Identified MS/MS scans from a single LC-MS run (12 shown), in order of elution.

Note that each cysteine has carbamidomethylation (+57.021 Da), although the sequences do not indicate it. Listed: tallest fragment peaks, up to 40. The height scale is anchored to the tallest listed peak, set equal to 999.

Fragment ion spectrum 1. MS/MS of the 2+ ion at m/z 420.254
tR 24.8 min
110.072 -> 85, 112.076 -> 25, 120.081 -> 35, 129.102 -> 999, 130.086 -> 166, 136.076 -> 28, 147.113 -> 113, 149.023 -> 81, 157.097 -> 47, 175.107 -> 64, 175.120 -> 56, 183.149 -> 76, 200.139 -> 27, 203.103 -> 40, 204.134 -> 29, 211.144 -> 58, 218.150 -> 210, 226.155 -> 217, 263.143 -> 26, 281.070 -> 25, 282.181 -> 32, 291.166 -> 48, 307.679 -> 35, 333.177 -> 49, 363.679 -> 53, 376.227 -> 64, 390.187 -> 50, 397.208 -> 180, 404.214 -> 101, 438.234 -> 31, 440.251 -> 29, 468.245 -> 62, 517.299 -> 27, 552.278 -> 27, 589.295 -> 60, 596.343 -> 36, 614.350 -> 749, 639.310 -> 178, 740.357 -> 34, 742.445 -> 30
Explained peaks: y1 +K (147.113); y2 +A (218.150); y3 +D (333.177); y4 +A (404.214); y5 +I (517.299); y6 +P (614.350); y6++ (307.679); y7 +K (742.445); b2 +PK (226.155); y1-H2O (129.102); y1-NH3 (130.086); y2-H2O (200.139); y6-H2O (596.343); internal PI-CO (183.149); internal PI (211.144); internal PIA (282.181); internal PIAD (397.208); internal PIADA (468.245)
Best hit: PKPIADAK (confidence 0.99)

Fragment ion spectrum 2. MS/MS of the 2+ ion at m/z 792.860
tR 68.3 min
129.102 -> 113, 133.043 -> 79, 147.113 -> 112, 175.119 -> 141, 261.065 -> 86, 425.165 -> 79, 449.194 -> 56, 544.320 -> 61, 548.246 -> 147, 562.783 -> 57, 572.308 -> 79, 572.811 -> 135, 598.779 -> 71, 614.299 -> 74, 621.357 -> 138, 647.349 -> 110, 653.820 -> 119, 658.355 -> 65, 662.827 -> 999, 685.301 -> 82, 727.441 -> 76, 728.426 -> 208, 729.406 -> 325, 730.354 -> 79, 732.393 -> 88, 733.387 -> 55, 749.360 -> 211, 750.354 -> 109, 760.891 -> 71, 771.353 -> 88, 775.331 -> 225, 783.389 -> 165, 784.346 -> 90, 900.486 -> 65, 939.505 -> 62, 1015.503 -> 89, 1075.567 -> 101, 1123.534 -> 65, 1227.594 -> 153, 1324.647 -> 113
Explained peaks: y1 +K (147.113); y5 (544.320); y6 +N (658.355); y8 +IE (900.486); y9 +D (1015.503); y11 +PD (1227.594); y11++ (614.299); y12 +P (1324.647); y12++ (662.827); b2 +(carb)-GC (261.065); y1-H2O (129.102); y12-H2O++ (653.820); p-NH3++ (784.346); internal PPDD (425.165); Imm-C(cam) (133.043)
Best hit: (carb)-GCPPDDIENPRGSK (confidence 0.99)

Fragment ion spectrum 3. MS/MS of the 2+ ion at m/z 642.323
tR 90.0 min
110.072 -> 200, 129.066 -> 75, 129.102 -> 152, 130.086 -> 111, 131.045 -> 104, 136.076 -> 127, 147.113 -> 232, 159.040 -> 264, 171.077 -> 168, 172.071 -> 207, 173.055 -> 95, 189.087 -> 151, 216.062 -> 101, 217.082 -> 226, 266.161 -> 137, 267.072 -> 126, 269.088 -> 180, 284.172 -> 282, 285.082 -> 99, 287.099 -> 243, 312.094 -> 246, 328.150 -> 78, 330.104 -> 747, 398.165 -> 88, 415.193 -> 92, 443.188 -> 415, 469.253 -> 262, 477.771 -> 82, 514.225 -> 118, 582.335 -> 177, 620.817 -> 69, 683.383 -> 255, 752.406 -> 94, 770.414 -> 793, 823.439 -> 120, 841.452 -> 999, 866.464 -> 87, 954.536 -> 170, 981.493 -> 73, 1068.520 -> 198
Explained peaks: y1 +K (147.113); y2 +H (284.172); y4 +GQ (469.253); y5 +L (582.335); y6 +T (683.383); y7 +S (770.414); y8 +A (841.452); y9 +L (954.536); y9++ (477.771); b1 +(carb)-D (159.040); b2 +G (216.062); b3 +N (330.104); b4 +L (443.188); b5 +A (514.225); y1-H2O (129.102); y1-NH3 (130.086); y2-H2O (266.161); y7-H2O (752.406); y8-H2O (823.439); b3-H2O (312.094); a1 (131.045); a4 (415.193); internal ST-H2O (171.077); internal GN (172.071); internal ST (189.087); Imm-H (110.072)
Best hit: (carb)-DGNLASTLGQHK (confidence 0.99)

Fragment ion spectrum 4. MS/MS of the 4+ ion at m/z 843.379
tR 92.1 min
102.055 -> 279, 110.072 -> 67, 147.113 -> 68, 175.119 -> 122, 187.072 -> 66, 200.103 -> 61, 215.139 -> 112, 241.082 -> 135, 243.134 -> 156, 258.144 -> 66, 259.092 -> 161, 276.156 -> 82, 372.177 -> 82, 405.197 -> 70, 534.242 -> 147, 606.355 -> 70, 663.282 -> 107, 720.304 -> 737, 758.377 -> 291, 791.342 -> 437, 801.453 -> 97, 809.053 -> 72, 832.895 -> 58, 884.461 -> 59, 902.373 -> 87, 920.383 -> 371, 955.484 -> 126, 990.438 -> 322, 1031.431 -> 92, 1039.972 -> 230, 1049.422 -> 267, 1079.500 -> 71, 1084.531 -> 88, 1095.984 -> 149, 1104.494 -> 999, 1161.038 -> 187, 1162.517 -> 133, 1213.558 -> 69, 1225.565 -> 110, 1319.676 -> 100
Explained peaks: y1 +K (147.113); y2 +E (276.156); y3 +E (405.197); y4 +E (534.242); y5 +E (663.282); y6 +G (720.304); y7 +A (791.342); y8 +E (920.383); y9 +E (1049.422); y10 +I (1162.517); b8 (955.484); b9 +E (1084.531); b10 +E (1213.558); b17++ (990.438); b18++ +V (1039.972); b19++ +E (1104.494); b20++ +I (1161.038); b21++ +E (1225.565); y2-H2O (258.144); y8-H2O (902.373); b19-NH3++ (1095.984); internal GE (187.072); internal AQ (200.103); internal EL-CO (215.139); internal EE-H2O (241.082); internal EL (243.134); internal EE (259.092); internal EEL (372.177); Imm-E (102.055); Imm-H (110.072)
Best hit: VAQREEELEETGNQHNDVEIEEAGEEEEK at M+1 (confidence 0.90)

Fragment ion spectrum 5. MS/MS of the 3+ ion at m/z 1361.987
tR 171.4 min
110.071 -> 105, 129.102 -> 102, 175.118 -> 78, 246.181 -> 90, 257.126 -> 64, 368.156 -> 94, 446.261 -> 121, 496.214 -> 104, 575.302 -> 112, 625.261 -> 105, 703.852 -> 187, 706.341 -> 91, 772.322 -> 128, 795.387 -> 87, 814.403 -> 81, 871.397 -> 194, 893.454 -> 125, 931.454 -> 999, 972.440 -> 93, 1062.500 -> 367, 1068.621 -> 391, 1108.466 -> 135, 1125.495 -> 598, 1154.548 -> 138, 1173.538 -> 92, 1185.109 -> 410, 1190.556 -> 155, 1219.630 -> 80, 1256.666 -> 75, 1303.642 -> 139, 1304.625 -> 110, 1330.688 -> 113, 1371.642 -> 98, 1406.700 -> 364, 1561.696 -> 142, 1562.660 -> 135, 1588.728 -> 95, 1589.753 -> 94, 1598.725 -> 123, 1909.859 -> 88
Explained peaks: y2 +VK (246.181); y4 +AE (446.261); y5 +E (575.302); y6 +M (706.341); y8 +PQ (931.454); y9 +M (1062.500); y10 +Q (1190.556); y11 +L (1303.642); b4 (496.214); b5 +E (625.261); b6 +F (772.322); b7 +V (871.397); b8 +T (972.440); b12 (1371.642); b14++ +QQ (814.403); y1-H2O (129.102); y10-NH3 (1173.538); b10-H2O (1154.548); internal QQ (257.126); Imm-H (110.071)
Best hit: TQHEEFVTSLAQQQQQQQQQQQQLQMPQMEAEVK at M+1 (confidence 0.85)

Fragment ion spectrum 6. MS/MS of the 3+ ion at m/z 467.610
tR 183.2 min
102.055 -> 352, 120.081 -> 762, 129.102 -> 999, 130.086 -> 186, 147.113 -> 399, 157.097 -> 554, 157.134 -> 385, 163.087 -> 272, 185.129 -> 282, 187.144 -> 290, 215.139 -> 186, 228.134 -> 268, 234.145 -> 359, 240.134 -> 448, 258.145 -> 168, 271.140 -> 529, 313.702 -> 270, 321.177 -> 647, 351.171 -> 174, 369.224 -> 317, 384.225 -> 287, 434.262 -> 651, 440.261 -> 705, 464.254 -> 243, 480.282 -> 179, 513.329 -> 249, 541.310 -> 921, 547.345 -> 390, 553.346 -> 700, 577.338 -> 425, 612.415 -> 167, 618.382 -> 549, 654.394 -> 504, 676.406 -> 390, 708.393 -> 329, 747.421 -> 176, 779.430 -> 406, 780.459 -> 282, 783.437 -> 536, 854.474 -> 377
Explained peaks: y1 +K (147.113); y2 +S (234.145); y3 +S (321.177); y4 +L (434.262); y5 +L (547.345); y6 +A (618.382); y7 +E (747.421); b2 +AL (185.129); b5 +RAE (541.310); b6 +L (654.394); b7 +E (783.437); b8 +A (854.474); y1-H2O (129.102); y1-NH3 (130.086); a2 (157.134); Imm-E (102.055)
Best hit: ALRAELEALLSSK (confidence 0.99)

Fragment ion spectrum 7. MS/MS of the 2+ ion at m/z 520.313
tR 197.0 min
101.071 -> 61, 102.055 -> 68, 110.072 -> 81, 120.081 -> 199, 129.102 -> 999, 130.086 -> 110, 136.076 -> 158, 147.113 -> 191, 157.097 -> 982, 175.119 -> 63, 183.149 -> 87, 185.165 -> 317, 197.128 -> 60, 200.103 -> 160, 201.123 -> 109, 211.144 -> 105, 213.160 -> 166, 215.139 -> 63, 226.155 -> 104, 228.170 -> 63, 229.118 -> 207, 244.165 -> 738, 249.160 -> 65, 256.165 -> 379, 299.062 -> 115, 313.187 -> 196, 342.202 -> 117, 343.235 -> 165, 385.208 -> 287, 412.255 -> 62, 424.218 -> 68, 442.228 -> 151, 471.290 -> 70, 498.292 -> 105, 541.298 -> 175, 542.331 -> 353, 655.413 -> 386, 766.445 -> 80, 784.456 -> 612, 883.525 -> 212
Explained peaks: y1 +K (147.113); y2 +P (244.165); y3 +V (343.235); y4 +Q (471.290); y5 +A (542.331); y6 +I (655.413); y7 +E (784.456); y8 +V (883.525); b1 +(carb)-L (157.097); b2 +V (256.165); b3 +E (385.208); b4 +I (498.292); y1-NH3 (130.086); y2-H2O (226.155); y7-H2O (766.445); a1 (129.102); a2 (228.170); internal VP (197.128); internal AQ (200.103); internal VE-CO (201.123); internal VE (229.118); internal IAQ (313.187); internal VEI (342.202); internal IAQV (412.255); internal EIAQ (442.228); Imm-Q (101.071); Imm-E (102.055)
Best hit: (carb)-LVEIAQVPK (confidence 0.99)

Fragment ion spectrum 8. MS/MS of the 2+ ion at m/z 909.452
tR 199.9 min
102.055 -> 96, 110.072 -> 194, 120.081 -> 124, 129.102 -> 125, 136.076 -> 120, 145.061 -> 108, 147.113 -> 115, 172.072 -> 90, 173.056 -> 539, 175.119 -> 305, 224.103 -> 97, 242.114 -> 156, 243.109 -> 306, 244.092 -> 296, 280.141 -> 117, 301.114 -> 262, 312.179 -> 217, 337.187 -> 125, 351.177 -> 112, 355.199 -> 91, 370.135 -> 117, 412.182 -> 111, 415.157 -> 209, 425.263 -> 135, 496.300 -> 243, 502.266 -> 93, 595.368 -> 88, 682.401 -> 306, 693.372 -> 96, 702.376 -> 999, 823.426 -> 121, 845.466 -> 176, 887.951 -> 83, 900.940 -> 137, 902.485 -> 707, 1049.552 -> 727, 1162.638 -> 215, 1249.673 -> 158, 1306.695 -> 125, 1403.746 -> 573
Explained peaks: y1 +R (175.119); y2 +H (312.179); y3 +L (425.263); y4 +A (496.300); y5 +V (595.368); y6 +S (682.401); y7 +Y (845.466); y8 +G (902.485); y9 +F (1049.552); y10 +L (1162.638); y11 +S (1249.673); y12 +G (1306.695); y13 +P (1403.746); y13++ (702.376); y16++ +AGN (823.426); b1 +(carb)-E (173.056); b2 +A (244.092); b3 +G (301.114); b4 +N (415.157); y13-H2O++ (693.372); a1 (145.061); p-NH3++ (900.940); internal GN (172.072); internal PGS-H2O (224.103); internal PGS (242.114); internal AGN (243.109); internal PGSL (355.199); internal PGSLF (502.266); Imm-E (102.055); Imm-H (110.072); Imm-F (120.081); Imm-Y (136.076)
Best hit: (carb)-EAGNPGSLFGYSVALHR (confidence 0.99)

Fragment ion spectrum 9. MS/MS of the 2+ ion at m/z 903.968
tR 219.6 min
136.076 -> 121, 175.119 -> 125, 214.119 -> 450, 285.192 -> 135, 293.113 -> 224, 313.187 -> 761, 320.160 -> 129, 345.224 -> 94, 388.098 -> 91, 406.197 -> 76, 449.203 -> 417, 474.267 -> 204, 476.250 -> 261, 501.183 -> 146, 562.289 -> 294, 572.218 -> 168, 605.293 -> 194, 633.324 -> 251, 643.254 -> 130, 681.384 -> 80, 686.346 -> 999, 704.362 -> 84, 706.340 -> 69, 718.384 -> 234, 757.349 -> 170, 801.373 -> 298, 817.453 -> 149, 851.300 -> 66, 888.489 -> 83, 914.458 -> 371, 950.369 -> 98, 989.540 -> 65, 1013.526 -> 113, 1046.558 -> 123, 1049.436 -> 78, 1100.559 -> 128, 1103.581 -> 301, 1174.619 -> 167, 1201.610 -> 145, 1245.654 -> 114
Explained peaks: y1 +R (175.119); y7 (718.384); y8 +V (817.453); y9 +A (888.489); y10 +T (989.540); y11 +G (1046.558); y12 +G (1103.581); y13 +A (1174.619); y14 +A (1245.654); b2 +(carb)-IY (320.160); b3 +E (449.203); b4 +L (562.289); b5 +A (633.324); b6 +A (704.362); b6-H2O (686.346); internal YE (293.113); internal LAAG (313.187); internal YEL (406.197); Imm-Y (136.076)
Best hit: (carb)-IYELAAGGTAVGTGLNTR (confidence 0.90)

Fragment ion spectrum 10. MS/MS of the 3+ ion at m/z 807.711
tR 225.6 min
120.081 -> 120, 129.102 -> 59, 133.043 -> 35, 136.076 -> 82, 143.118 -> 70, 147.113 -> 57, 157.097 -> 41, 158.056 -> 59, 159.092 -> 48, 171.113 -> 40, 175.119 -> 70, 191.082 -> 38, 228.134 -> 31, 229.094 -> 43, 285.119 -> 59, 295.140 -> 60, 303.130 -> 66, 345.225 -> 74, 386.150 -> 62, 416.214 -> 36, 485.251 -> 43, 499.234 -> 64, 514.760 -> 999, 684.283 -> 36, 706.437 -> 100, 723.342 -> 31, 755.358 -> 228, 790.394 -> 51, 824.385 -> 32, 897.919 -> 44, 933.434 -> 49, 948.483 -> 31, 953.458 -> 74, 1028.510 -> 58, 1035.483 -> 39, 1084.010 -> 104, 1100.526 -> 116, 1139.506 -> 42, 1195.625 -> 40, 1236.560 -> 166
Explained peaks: y1 +R (175.119); y3 +AV (345.225); y9 (1028.510); y9++ (514.760); y14++ (824.385); y15++ +F (897.919); y16++ +A (933.434); y18++ +GF (1035.483); y19++ +P (1084.010); y20+++ +P (755.358); b1 +(carb)-N (158.056); internal AV-CO (143.118); internal AV (171.113); Imm-F (120.081)
Best hit: (carb)-NPPGFAFVEFEDPRDAEDAVR (confidence 0.90)

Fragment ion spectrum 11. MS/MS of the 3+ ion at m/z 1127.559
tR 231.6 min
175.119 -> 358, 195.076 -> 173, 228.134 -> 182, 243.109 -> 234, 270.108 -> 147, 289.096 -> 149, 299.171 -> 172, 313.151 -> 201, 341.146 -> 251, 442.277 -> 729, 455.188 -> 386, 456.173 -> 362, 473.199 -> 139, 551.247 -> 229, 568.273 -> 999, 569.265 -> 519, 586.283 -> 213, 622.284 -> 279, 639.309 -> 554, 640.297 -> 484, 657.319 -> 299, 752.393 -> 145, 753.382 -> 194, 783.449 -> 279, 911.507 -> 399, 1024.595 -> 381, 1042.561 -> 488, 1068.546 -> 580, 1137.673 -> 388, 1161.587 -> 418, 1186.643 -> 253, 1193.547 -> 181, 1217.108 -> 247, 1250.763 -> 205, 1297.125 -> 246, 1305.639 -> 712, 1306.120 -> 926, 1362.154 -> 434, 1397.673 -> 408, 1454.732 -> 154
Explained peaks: y1 +R (175.119); y4 +PAV (442.277); y7 +NNL (783.449); y8 +Q (911.507); y9 +L (1024.595); y10 +L (1137.673); y11 +L (1250.763); y19++ (1068.546); y20++ +W (1161.587); y22++ +CQ (1305.639); b5 (473.199); b6 +L (586.283); b7 +A (657.319); y21-NH3++ (1217.108); y22-NH3++ (1297.125); b3-H2O (270.108); b4-H2O (341.146); b5-H2O (455.188); b5-NH3 (456.173); b6-H2O (568.273); b7-H2O (639.309); b7-NH3 (640.297); b8-H2O (752.393); b8-NH3 (753.382); internal NL (228.134); internal QN (243.109); internal CQ (289.096); internal ANL (299.171)
Best hit: ETGANLAICQWGFDDEANHLLLQNNLPAVR at M+1 (confidence 0.90)

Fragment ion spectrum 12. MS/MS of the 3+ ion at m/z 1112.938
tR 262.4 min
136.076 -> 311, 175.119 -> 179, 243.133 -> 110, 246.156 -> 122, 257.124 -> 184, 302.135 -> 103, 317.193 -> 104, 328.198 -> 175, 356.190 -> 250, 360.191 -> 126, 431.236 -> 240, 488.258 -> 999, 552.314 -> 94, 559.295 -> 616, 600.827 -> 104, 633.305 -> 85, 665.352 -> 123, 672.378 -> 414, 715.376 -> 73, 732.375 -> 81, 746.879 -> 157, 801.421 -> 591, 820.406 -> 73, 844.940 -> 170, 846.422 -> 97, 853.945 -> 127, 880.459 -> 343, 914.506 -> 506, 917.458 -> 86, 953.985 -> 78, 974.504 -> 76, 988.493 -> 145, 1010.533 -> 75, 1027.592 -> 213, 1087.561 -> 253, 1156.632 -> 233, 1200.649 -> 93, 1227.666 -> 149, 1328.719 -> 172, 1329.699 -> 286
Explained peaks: y1 +R (175.119); y2 +A (246.156); y3 +A (317.193); y4 +N (431.236); y5 +G (488.258); y6 +A (559.295); y7 +L (672.378); y8 +E (801.421); y9 +L (914.506); y10 +I (1027.592); y11 +E (1156.632); y12 +A (1227.666); y13 +T (1328.719); internal LE (243.133); internal NAA (257.124); internal TAE (302.135); internal LAGN (356.190); internal PVY (360.191); internal PVYMAA (633.305); Imm-Y (136.076)
Best hit: (ac)-YRIGVGAPVYMAAVLEYLTAEILELAGNAAR (confidence 0.90)

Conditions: Taxonomy: Homo sapiens. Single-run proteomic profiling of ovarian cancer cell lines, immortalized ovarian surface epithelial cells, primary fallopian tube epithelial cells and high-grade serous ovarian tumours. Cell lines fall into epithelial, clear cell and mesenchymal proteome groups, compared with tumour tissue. Digestion was done with trypsin. Ions fragmented via HCD.